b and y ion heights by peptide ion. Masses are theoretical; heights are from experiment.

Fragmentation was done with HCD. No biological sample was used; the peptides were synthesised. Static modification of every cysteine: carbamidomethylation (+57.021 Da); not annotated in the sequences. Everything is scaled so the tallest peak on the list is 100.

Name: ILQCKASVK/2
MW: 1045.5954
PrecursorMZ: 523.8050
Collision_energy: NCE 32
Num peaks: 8
147.113 81 y1
227.175 25 b2
404.250 7 y4
410.721 23 y7++
467.263 100 y8++
692.376 39 y6
820.435 47 y7
933.519 23 y8

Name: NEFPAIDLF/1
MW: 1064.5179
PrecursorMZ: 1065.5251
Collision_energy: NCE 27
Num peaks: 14
166.086 1 y1
244.093 22 b2
279.170 3 y2
391.161 48 b3
394.197 1 y3
488.214 8 b4
507.281 3 y4
559.251 19 b5
578.318 1 y5
672.335 22 b6
675.371 100 y6
787.362 11 b7
822.440 22 y7
900.446 13 b8

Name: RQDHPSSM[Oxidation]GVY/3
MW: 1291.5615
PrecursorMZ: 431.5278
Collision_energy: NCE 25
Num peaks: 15
182.081 36 y1
269.130 1 b4++
281.150 1 y2
317.656 1 b5++
361.172 2 b6++
400.194 2 b3
404.688 7 b7++
478.206 16 b8++
506.717 100 b9++
537.253 15 b4
556.251 21 b10++
634.306 1 b5
721.338 1 b6
808.370 1 b7
1012.427 2 b9